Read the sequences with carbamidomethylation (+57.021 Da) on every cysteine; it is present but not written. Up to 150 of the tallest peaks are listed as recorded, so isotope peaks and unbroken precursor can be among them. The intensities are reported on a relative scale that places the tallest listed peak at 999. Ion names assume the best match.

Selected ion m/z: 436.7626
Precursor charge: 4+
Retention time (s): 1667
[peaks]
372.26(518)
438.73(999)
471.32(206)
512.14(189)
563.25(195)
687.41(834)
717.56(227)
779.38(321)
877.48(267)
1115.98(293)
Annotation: 372.26 y3 +PKK | 471.32 y4 +V | 687.41 y6 +SE
Possible identities:
#1 KIVSSTGALSLSEVPKK (60%)
Measured neutral mass: 1743.021 Da

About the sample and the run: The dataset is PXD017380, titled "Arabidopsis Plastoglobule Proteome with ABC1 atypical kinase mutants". This sample is of Arabidopsis thaliana origin. Experimental condition: strain: Col-0; time: 2.5 weeks growth; medium: soil, 16 hour photoperiod. The protein sample was treated with trypsin for digestion. MS instrument: Q Exactive.